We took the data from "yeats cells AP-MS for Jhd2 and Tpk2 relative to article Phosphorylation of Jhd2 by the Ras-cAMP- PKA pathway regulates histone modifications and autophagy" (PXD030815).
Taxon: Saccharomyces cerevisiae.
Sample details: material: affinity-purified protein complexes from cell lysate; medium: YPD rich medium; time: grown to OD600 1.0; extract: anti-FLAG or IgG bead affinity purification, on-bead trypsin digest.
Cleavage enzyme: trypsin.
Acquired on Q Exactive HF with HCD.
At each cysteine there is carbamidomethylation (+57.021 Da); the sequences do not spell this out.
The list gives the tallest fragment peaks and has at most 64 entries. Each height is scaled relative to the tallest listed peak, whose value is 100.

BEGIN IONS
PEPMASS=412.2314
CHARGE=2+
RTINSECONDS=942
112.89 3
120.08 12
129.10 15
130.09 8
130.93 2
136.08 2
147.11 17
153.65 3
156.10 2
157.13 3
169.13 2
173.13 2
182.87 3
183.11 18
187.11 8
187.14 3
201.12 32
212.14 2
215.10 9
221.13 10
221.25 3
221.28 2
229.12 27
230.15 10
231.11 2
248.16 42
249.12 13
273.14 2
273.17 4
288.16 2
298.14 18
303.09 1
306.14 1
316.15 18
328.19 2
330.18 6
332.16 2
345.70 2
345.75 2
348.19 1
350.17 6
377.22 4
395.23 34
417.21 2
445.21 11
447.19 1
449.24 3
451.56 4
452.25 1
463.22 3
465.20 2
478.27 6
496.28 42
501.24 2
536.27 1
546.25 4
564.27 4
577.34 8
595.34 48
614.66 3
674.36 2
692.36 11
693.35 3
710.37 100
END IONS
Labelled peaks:
147.11	y1
248.16	y2
395.23	y3
496.28	y4
595.34	y5
710.37	y6
229.12	b2
129.10	y1-H2O
130.09	y1-NH3
230.15	y2-H2O
377.22	y3-H2O
478.27	y4-H2O
577.34	y5-H2O
692.36	y6-H2O
201.12	a2
187.11	DV-CO internal
215.10	DV internal
221.13	TF-CO internal
231.11	TF-H2O internal
249.12	TF internal
298.14	DVT-H2O internal
316.15	DVT internal
330.18	VTF-H2O internal
332.16	TFT-H2O internal
348.19	VTF internal
350.17	TFT internal
449.24	VTFT internal
463.22	DVTF internal
120.08	F immonium
Peptide call: IDVTFTK (0.99)
PTMs: none; Error: -0.6 ppm; Bonds covered: 6 of 6; Precursor neutral mass: 822.448 Da; Cleavage: one end was not made by the enzyme